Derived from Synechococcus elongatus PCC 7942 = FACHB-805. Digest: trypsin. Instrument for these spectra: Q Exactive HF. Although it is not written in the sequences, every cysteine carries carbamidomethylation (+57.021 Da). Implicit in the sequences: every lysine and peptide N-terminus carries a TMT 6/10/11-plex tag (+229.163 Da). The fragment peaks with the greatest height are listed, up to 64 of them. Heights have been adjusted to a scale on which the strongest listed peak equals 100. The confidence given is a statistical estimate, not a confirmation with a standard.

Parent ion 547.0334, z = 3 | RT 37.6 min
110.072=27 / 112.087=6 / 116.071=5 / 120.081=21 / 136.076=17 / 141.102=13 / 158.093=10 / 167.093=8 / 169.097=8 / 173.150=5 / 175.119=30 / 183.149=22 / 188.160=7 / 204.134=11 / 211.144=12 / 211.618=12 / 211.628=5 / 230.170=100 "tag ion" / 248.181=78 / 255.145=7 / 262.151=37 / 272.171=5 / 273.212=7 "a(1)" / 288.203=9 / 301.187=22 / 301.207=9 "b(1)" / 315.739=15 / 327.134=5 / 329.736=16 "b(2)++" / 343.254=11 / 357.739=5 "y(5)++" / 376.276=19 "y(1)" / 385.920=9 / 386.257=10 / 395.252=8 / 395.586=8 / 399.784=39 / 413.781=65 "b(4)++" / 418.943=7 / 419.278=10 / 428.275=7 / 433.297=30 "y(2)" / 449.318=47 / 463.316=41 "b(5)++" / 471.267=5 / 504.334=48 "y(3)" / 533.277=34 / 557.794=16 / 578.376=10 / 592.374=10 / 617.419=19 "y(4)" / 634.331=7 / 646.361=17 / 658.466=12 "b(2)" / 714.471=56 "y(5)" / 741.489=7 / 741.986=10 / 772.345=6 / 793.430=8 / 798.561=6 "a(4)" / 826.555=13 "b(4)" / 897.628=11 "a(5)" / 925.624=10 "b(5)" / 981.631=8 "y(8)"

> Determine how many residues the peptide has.
Peptide length = 10 residues.

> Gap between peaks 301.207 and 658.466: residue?
Delta = 357.259; match: lysine (K) with a TMT 6/10/11-plex tag (residue mass 357.258).

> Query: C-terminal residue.
Lysine, written K.

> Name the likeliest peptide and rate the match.
AKPAVPLAGK (prob. 0.99)

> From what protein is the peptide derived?
Glucose-1-phosphate adenylyltransferase (glgC, Q31QN4), residues 25 to 34.